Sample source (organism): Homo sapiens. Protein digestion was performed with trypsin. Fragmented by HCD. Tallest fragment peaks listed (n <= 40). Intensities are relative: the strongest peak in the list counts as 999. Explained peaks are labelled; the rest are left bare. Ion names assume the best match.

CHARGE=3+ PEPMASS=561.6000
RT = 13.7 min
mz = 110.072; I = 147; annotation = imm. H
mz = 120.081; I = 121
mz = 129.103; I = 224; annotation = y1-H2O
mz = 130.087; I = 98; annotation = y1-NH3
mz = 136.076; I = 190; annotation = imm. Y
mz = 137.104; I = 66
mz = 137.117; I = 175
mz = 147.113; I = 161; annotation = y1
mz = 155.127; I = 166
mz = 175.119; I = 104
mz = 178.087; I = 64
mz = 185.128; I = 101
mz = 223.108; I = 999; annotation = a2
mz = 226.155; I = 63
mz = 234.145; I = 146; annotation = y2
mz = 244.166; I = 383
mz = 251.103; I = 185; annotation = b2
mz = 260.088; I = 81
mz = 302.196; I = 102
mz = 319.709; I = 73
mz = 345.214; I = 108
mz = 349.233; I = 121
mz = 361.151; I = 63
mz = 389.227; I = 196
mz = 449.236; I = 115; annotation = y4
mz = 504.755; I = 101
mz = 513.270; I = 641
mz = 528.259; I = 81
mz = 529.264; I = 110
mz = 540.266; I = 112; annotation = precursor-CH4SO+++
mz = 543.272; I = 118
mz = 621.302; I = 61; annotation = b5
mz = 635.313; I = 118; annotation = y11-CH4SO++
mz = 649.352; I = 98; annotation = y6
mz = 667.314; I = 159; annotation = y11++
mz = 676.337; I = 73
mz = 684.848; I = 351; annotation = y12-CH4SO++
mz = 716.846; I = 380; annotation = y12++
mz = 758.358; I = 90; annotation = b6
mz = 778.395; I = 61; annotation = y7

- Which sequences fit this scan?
    SYVDRHM[Oxidation]ESLSQSK	0.99

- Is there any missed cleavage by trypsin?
  The missed-cleavage count is 1, with no cut after R5.

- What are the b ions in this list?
  b2, b5 and b6.